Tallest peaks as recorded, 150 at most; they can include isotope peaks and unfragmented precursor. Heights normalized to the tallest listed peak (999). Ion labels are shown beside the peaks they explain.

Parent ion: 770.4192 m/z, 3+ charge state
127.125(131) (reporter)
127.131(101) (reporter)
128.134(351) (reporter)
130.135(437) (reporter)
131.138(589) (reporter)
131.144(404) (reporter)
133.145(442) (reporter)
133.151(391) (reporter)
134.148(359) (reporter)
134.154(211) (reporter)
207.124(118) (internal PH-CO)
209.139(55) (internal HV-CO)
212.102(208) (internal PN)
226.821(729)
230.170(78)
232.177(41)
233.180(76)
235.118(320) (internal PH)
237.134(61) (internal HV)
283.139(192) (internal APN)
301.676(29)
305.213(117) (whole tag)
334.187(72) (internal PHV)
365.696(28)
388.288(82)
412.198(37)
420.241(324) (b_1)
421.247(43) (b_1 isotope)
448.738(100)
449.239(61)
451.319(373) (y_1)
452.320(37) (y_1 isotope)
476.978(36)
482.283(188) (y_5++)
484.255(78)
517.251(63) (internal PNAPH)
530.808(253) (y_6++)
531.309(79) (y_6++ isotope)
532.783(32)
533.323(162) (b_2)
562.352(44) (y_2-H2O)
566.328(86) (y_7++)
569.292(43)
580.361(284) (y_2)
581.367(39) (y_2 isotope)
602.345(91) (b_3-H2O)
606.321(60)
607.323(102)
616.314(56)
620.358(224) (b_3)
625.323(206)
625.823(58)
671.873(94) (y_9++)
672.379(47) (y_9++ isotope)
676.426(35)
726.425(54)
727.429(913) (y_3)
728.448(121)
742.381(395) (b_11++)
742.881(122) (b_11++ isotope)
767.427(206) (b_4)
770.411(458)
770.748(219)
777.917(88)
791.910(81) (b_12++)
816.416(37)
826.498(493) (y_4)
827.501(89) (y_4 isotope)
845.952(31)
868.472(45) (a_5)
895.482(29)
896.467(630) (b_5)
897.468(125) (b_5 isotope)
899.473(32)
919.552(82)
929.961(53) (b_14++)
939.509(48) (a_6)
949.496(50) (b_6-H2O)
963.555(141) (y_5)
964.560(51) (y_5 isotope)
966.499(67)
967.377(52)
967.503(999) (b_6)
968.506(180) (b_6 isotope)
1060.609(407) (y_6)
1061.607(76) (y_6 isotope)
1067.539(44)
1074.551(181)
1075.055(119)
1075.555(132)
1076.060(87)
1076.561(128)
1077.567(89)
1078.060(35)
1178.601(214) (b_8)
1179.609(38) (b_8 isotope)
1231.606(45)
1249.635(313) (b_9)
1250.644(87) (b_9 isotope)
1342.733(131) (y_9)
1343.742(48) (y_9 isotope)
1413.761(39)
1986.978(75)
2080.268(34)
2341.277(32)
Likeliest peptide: (tmtpro)-DISFEAPNAPHVFQ(deam)K(tmtpro)
Confidence: 99%
Chemical formula: C94[13C]14H163N21[15N]4O30 | Monoisotopic mass: 2308.2349 Da | Mass error: +0.4 ppm | Bond coverage: 13 of 14 | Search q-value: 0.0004

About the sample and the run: Digest: trypsin. Measurements were performed with Orbitrap Fusion Lumos as the instrument.